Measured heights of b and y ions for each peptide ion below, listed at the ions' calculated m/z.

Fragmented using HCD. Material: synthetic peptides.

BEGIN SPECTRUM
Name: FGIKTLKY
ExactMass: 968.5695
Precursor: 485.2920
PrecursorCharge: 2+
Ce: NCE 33
mass/charge,RA,label
182.081,100.0,y1+
205.097,34.0,b2+
310.176,42.0,y2+
318.181,10.0,b3+
326.705,7.0,y5++
383.247,9.0,y6++
394.755,12.0,b7++
411.758,24.0,y7++
423.260,8.0,y3+
446.276,14.0,b4+
524.308,22.0,y4+
547.324,38.0,b5+
652.403,44.0,y5+
660.408,49.0,b6+
765.487,13.0,y6+
788.503,12.0,b7+
822.508,38.0,y7+
END SPECTRUM

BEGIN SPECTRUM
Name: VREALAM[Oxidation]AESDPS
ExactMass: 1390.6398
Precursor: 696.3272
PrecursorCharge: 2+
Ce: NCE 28
mass/charge,RA,label
203.103,100.0,y2+
318.130,9.0,y3+
394.210,6.0,b7++
405.162,2.0,y4+
429.729,5.0,b8++
456.257,2.0,b4+
494.250,5.0,b9++
537.766,1.0,b10++
569.341,7.0,b5+
595.280,4.0,b11++
605.241,1.0,y6+
640.378,8.0,b6+
787.413,11.0,b7+
858.450,6.0,b8+
987.493,10.0,b9+
1074.525,6.0,b10+
1189.552,49.0,b11+
END SPECTRUM

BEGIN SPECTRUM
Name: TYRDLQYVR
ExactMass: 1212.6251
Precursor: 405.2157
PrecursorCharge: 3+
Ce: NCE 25
mass/charge,RA,label
175.119,19.0,y1+
219.129,4.0,y3++
265.118,3.0,b2+
268.627,13.0,b4++
274.187,23.0,y2+
283.158,1.0,y4++
325.169,6.0,b5++
389.198,5.0,b6++
421.219,2.0,b3+
437.251,100.0,y3+
475.264,49.0,y7++
536.246,25.0,b4+
556.796,68.0,y8++
565.309,26.0,y4+
649.330,24.0,b5+
678.393,2.0,y5+
777.389,9.0,b6+
793.420,1.0,y6+
END SPECTRUM